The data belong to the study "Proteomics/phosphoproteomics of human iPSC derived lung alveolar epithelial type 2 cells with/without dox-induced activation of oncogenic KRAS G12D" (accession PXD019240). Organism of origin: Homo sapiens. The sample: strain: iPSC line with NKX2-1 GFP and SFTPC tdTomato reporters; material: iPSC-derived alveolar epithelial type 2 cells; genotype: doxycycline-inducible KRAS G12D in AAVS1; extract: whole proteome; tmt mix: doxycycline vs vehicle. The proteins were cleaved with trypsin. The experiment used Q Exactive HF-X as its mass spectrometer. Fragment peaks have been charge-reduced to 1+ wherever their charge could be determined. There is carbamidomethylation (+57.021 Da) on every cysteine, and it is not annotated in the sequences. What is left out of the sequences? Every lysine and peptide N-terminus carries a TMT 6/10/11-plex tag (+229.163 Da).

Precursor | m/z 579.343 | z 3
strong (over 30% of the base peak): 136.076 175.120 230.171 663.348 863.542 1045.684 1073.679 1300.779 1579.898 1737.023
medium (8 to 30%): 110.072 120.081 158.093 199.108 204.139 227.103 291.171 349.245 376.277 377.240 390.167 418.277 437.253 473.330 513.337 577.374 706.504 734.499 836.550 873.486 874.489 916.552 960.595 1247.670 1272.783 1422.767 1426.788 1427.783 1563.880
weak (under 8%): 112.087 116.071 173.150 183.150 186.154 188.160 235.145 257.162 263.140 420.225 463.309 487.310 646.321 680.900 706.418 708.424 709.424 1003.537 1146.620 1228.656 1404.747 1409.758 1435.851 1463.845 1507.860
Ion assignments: 112.087 (R-NH3 immonium), 120.081 (F immonium), 136.076 (Y immonium), 158.093 (y(1)-NH3), 175.120 (y(1)), 230.171 (cleaved tag), 257.162 (y(2)-NH3), 349.245 (a(1)), 377.240 (b(1)), 390.167 (internal PEY), 420.225 (y(3)-NH3), 437.253 (y(3)), 646.321 (y(5)-NH3), 663.348 (y(5)), 706.504 (a(2)), 734.499 (b(2)), 863.542 (b(3)), 873.486 (y(7)), 960.595 (b(4)), 1045.684 (a(5)), 1073.679 (b(5))
Best match: FKEPLPEYVR
Probability: 0.99
PTMs: only the fixed ones
Explained intensity: 47%
Bonds covered: 7 of 9
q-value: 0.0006
Measured neutral mass: 1735.007 Da
Order taken from the database: P6-E7, Y8-V9